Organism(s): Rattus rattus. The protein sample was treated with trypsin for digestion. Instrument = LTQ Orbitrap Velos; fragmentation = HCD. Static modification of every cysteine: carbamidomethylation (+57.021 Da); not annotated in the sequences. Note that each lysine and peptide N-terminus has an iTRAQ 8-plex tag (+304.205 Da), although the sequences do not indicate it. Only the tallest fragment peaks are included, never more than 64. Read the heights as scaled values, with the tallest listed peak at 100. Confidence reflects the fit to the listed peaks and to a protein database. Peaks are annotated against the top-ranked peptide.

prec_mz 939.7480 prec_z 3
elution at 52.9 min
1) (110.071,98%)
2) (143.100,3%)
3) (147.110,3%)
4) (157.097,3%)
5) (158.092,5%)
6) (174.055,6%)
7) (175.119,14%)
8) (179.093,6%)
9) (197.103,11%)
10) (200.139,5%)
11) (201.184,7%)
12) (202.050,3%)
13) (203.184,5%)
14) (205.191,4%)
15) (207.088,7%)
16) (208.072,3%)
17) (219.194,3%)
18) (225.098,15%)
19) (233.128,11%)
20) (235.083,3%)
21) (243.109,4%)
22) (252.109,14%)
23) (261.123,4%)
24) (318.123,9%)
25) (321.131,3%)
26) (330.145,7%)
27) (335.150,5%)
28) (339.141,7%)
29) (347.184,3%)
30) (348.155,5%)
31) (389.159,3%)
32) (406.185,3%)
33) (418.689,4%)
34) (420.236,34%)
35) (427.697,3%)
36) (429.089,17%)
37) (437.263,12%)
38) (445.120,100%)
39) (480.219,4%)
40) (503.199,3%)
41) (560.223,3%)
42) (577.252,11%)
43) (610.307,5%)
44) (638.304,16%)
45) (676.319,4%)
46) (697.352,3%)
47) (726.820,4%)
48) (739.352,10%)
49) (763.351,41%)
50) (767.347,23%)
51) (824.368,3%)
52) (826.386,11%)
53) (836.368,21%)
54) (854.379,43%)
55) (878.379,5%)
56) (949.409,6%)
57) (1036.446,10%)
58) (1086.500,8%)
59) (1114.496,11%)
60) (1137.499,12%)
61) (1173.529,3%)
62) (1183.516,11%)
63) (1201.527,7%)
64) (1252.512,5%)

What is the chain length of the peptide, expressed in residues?
Number of residues: 22.

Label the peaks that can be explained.
y1: 175.119
y2: 335.150
y3: 406.185
y5: 577.252
y6: 676.319
y7: 763.351
y8: 878.379
y9: 949.409
y10: 1036.446
y11: 1137.499
y12: 1252.512
b1: 420.236
b2: 638.304
b3: 767.347
b4: 854.379
b6: 1114.496
b7: 1201.527
b9++: 726.820
y1-NH3: 158.092
y2-NH3: 318.123
y3-NH3: 389.159
y4-NH3: 503.199
y4-NH3++: 252.109
y5-NH3: 560.223
y6-NH3++: 330.145
b4-H2O: 836.368
b7-H2O: 1183.516
a2: 610.307
a3: 739.352
a4: 826.386
a6: 1086.500
a7: 1173.529
int(VG): 157.097
int(SH-CO): 197.103
int(SH-H2O): 207.088
int(SH): 225.098
int(PY-CO): 233.128
int(GNA): 243.109
int(PY): 261.123
int(SHN-H2O): 321.131
int(SHN): 339.141
int(SPY): 348.155
int(HNLD): 480.219
imm H: 110.071

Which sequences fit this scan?
DW(diox)ESPYSHNLDTSADSVGNACR
How sure: 90%

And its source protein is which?
5'-3' exonuclease PLD3 (Pld3, Q5FVH2, Rattus norvegicus), residues 465 to 486.